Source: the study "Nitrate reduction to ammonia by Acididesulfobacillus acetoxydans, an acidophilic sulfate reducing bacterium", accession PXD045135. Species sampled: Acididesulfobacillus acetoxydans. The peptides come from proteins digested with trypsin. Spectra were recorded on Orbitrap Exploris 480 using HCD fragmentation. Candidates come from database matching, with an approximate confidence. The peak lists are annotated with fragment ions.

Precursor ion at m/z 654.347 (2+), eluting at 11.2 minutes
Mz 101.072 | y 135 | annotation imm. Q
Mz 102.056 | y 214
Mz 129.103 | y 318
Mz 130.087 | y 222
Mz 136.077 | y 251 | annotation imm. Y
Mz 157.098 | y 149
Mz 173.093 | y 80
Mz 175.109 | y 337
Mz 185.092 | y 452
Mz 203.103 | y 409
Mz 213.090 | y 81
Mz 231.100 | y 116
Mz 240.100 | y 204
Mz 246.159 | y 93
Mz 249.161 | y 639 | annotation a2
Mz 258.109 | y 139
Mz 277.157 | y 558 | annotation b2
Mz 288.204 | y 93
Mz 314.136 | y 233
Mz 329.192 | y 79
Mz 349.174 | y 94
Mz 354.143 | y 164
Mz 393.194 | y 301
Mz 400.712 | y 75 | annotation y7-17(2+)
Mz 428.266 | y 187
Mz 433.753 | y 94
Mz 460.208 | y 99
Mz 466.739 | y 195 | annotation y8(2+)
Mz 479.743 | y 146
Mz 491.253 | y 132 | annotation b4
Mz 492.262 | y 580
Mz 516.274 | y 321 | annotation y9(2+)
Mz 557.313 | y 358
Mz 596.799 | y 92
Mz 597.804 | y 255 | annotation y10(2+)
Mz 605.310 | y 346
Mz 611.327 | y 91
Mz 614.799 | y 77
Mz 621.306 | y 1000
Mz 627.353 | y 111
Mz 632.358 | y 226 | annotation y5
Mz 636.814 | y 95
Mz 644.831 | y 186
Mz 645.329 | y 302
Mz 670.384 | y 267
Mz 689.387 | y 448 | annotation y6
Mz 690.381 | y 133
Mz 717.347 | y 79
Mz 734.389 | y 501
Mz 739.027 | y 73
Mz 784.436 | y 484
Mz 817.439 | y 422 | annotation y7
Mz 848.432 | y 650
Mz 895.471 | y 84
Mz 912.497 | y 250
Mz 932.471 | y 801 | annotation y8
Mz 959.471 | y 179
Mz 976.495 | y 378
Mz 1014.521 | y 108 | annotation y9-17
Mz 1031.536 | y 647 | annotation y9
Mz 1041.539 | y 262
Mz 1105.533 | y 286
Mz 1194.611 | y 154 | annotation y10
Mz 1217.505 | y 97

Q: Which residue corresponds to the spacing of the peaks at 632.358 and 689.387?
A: The spacing of 57.029 matches glycine (G), whose residue mass is 57.021.

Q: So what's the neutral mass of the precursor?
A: Evaluating 2 × (m/z − 1.00728) gives 1306.679 Da.

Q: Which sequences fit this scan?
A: IYVDQGPTMKR
Conf.: 0.99
Probably co-isolated: TTEQNLEVM(ox)AR [z=2] - b2 203.103, y2 246.159, y3 393.194, b4 460.208, y4 492.262, y5 621.306, y6 734.389, y7 848.432, y8 976.495, y9 1105.533